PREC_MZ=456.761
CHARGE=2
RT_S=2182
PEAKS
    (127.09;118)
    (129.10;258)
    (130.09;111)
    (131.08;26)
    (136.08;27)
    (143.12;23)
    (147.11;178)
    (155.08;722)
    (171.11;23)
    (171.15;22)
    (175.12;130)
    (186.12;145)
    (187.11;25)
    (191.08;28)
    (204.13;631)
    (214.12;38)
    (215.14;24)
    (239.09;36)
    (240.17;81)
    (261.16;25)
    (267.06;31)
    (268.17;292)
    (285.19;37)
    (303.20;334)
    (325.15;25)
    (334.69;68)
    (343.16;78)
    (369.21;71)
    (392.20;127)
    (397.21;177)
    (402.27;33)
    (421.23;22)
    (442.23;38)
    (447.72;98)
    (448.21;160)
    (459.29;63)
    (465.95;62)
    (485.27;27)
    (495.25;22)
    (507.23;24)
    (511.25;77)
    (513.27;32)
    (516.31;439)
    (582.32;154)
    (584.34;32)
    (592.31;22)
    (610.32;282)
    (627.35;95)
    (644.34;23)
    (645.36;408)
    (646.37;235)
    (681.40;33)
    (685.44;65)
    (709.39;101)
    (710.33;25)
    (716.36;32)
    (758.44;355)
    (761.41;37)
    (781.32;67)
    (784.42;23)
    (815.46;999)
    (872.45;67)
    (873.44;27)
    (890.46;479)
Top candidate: PGLEGGVVGK, confident
Formula: C40H69N11O13
Calculated monoisotopic mass: 911.5076 Da
Intensity explained: 75%
Protein match: Filamin-A (FLNA, P21333)
Precursor neutral mass: 911.507 Da
Residues whose order the peaks leave open: none
Interpreted peaks: y9+ at 815.46 | b2+ at 155.08 | y2+ at 204.13 | y6+ at 516.31 | y7+ at 645.36 | y8+ at 758.44 | y3+ at 303.20 | b3+ at 268.17 | b7+ at 610.32 | y1-H2O+ at 129.10 | y1+ at 147.11 | b4+ at 397.21 | a7+ at 582.32 | y2-H2O+ at 186.12 | a2+ at 127.09 | y1-NH3+ at 130.09 | b8+ at 709.39 | y7-H2O+ at 627.35 | a3+ at 240.17 | internal-EGGV at 343.16 | b6+ at 511.25 | a4+ at 369.21 | y5+ at 459.29 | internal-GGV at 214.12 | y3-H2O+ at 285.19 | y4+ at 402.27 | a8+ at 681.40 | y2-NH3+ at 187.11 | internal-GL-CO at 143.12 | internal-GL at 171.11 | b7-H2O+ at 592.31

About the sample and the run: The sample was sourced from Homo sapiens. Acquired with HCD fragmentation.